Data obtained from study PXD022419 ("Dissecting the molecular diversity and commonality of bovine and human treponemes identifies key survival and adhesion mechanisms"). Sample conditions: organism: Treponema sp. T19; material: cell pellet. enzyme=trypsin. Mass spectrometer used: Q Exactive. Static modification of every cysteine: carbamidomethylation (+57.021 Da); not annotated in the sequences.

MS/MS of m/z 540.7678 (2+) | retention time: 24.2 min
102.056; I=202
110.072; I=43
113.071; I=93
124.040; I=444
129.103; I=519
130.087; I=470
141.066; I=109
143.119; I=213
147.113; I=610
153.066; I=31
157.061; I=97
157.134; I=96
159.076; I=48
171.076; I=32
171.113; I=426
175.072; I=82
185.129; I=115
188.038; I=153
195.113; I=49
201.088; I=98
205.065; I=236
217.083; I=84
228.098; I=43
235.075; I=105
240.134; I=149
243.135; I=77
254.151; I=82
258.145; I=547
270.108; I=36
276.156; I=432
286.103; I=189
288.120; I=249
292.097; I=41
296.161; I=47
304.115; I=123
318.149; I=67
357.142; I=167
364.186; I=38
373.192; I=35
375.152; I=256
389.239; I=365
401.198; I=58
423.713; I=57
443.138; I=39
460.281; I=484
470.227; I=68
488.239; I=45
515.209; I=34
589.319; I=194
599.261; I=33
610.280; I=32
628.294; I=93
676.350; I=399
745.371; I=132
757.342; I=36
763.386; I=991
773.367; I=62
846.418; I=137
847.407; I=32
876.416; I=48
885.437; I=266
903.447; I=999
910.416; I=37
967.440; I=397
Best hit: LGM[Oxidation]SSEALEK
Posterior probability: 0.99
Mods: oxidation on M3
Chemical formula: C44H77N11O18S
Mass error: +3.9 ppm
Matched intensity: 81%
Observed mass: 1079.521 Da
Fragment matches: 903.447 = y9-64, 763.386 = y7, 147.113 = y1, 258.145 = y2-18, 129.103 = y1-18, 460.281 = y4, 130.087 = y1-17, 276.156 = y2, 171.113 = b2, 676.350 = y6, 967.440 = y9, 389.239 = y3, 375.152 = int. SSEA, 288.120 = int. SEA, 205.065 = int. GM[Oxidation], 143.119 = a2, 102.056 = E immonium, 589.319 = y5, 286.103 = int. SSE-18, 846.418 = y8-64, 745.371 = y7-18, 304.115 = int. SSE, 185.129 = int. AL, 235.075 = int. M[Oxidation]S, 201.088 = int. EA, 157.061 = int. SS-18, 157.134 = int. AL-28, 628.294 = b7-64, 217.083 = int. SE, 254.151 = b3-64, 175.072 = int. SS, 243.135 = int. LE, 318.149 = b3, 292.097 = int. GM[Oxidation]S, 910.416 = y8, 270.108 = int. SEA-18, 373.192 = y7-18^2+